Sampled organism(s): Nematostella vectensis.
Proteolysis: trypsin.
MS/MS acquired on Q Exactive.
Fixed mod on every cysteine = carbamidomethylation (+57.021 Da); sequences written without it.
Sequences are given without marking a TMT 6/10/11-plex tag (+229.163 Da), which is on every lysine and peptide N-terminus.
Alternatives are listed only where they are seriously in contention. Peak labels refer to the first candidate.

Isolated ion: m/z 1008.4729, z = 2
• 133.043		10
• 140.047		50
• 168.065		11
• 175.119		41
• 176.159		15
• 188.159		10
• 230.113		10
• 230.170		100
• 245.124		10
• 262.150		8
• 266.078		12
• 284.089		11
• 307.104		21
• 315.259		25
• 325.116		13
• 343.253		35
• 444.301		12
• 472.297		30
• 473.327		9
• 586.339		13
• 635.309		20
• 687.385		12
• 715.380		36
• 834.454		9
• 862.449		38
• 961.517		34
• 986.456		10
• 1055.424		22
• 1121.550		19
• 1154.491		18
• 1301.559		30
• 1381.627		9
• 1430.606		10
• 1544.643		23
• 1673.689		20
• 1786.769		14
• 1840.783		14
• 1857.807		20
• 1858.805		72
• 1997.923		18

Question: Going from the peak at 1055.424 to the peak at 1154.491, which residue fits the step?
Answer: The two peaks differ by 99.067; this matches valine (V), residue mass 99.068.

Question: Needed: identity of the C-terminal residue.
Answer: R (arginine).

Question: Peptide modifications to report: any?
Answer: Negative.

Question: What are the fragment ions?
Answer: y1 +R at 175.119 | y2 +S at 262.150 | y6 at 635.309 | y9 +CME at 1055.424 | y10 +V at 1154.491 | y11 +F at 1301.559 | y12 +E at 1430.606 | y13 +N at 1544.643 | y14 +E at 1673.689 | b1 +L at 343.253 | b2 +E at 472.297 | b3 +N at 586.339 | b4 +E at 715.380 | b5 +F at 862.449 | b6 +V at 961.517 | b7 +C at 1121.550 | b9 +ME at 1381.627 | y2-NH3 at 245.124 | a1 at 315.259 | a2 at 444.301 | a4 at 687.385 | a5 at 834.454 | imm. C(cam) at 133.043 | cleaved tag at 230.170

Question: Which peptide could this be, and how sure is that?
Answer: LENEFVCMENASTSR, probability 0.99